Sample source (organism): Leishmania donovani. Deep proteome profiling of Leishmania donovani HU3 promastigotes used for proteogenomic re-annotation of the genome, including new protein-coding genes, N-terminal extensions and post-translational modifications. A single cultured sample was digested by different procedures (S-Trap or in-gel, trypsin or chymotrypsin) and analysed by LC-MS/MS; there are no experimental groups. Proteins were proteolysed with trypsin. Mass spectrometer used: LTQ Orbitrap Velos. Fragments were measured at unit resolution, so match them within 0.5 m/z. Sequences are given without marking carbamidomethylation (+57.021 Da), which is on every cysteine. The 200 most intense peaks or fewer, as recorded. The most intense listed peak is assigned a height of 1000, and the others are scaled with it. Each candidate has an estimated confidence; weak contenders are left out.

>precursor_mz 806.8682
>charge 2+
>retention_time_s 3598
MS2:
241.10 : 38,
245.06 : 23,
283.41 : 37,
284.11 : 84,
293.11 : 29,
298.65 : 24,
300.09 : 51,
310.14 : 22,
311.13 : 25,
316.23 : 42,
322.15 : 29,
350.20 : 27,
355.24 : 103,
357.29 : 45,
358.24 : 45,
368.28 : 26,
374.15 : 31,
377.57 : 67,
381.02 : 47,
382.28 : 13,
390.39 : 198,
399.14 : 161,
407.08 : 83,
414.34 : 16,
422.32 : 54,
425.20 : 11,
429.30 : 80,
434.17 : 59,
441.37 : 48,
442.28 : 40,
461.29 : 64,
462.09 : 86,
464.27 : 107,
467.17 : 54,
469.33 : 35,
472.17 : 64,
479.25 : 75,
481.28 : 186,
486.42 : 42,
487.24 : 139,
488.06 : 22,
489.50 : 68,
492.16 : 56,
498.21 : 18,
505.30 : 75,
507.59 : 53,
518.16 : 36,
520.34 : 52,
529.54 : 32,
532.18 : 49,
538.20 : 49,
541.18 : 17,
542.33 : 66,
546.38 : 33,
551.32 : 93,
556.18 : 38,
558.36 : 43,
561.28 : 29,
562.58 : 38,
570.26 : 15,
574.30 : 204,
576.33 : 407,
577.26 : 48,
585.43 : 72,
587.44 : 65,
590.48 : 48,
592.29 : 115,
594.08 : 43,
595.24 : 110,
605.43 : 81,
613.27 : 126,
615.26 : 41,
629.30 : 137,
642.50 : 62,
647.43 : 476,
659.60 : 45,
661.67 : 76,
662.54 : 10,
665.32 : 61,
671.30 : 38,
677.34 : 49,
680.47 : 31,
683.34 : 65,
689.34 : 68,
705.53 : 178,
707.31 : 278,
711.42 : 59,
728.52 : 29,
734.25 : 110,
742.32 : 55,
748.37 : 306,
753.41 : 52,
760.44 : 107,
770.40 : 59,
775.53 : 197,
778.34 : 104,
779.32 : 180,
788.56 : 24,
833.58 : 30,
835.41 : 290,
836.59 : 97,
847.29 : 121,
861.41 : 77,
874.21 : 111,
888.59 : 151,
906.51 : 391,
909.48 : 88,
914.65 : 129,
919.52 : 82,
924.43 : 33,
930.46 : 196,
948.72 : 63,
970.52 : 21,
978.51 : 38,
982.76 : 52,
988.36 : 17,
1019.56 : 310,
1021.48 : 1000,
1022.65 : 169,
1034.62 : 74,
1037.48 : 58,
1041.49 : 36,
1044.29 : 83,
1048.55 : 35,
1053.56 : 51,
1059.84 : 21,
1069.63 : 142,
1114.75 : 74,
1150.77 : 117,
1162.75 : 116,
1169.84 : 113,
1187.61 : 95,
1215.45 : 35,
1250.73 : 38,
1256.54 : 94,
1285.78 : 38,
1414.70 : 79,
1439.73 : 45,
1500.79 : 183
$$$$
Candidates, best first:
#1 LDEEGYASTAGESQR	0.99
Molecular formula: C65H101N19O29 | Intensity explained: 30% | Backbone bonds with an ion: 9 of 14 | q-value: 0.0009 | Measured neutral mass: 1611.722 Da
Peak assignments: [(358.24, "b3"), (390.39, "y3"), (469.33, "b4-H2O"), (487.24, "b4"), (488.06, "b4 isotope"), (558.36, "y5-H2O"), (576.33, "y5"), (577.26, "y5 isotope"), (629.30, "y6-H2O"), (647.43, "y6"), (689.34, "b6-H2O"), (707.31, "b6"), (748.37, "y7"), (760.44, "b7-H2O"), (778.34, "b7"), (835.41, "y8"), (836.59, "y8 isotope"), (906.51, "y9"), (1019.56, "b10-H2O"), (1037.48, "b10"), (1069.63, "y10")]